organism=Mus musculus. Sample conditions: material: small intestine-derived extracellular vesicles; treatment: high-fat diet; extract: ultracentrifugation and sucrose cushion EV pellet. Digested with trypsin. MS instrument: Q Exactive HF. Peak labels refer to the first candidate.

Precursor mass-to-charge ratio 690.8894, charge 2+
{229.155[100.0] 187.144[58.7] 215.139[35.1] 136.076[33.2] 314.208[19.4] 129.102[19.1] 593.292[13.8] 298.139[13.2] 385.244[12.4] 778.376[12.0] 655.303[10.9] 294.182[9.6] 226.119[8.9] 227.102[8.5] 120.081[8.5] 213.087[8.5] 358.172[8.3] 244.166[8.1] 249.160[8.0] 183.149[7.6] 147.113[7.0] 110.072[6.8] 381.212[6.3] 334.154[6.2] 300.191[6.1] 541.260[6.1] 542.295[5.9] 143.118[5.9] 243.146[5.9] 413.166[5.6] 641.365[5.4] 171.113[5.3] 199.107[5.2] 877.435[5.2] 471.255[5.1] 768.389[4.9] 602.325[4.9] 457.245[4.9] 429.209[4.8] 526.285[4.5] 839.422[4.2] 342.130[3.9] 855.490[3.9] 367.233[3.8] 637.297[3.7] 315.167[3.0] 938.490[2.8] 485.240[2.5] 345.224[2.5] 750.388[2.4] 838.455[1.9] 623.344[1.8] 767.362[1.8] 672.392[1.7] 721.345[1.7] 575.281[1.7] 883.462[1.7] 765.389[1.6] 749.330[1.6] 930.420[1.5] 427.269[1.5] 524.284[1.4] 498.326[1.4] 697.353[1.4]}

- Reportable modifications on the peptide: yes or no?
  Nope.

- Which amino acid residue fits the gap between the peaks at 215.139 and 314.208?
  Measured gap 99.069 versus residue mass 99.068: a match to valine (V).

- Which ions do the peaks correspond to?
  229.155: y2
187.144: a2
215.139: b2
314.208: b3
298.139: int(PEA)
385.244: b4
227.102: int(PE)
213.087: int(DP)
358.172: int(NKD)
300.191: y3
143.118: int(VA-CO)
243.146: int(NK)
413.166: int(DPEA)
171.113: int(VA)
199.107: int(PE-CO)
471.255: int(INKD)
526.285: y5
342.130: int(DPE)
855.490: b8
367.233: b4-H2O
838.455: b8-NH3
883.462: y8
427.269: int(AINK)
498.326: b5

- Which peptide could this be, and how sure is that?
  - TIVAINKDPEAPI | high, 99%

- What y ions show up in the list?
  y2, y3, y5 and y8.

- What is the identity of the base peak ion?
  m/z 229.155 is y2: the last 2 residues (PI), charge 1+.

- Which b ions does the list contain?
  b2, b3, b4, b5 and b8.